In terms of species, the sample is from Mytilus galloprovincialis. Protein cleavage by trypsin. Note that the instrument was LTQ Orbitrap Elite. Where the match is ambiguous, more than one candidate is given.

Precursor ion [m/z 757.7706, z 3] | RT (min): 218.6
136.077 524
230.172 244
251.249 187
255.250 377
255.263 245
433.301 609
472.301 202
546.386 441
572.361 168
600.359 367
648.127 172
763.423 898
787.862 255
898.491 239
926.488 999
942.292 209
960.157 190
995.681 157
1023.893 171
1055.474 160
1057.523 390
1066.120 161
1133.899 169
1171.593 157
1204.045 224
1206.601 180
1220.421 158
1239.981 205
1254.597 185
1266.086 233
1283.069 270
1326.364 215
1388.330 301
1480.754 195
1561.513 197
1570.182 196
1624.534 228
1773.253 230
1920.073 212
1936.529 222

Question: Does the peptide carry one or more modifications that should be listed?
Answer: Yes, the following: a TMT 6/10/11-plex tag on the N-terminus and a TMT 6/10/11-plex tag on K15.

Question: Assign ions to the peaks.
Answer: {"433.30": "y2", "546.39": "y3", "472.30": "b2", "600.36": "b3", "763.42": "b4", "926.49": "b5", "1057.52": "b6", "572.36": "a3", "898.49": "a5", "136.08": "imm. Y", "230.17": "whole tag"}

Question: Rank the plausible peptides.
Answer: [+229.1629]-LEQYYMQSLLNIIGK[+229.1629]
Reliability: 0.99

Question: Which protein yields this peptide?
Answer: Beta-hexosaminidase (MGAL_10B046843, A0A8B6FAD1), residues 369 to 383; it is shared, with other genes numbering 1.

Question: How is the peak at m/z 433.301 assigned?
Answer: Ion: y2. m/z: 433.301. Corresponds to the last 2 residues (GK), charge 1+.

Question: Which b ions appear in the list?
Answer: b2, b3, b4, b5 and b6.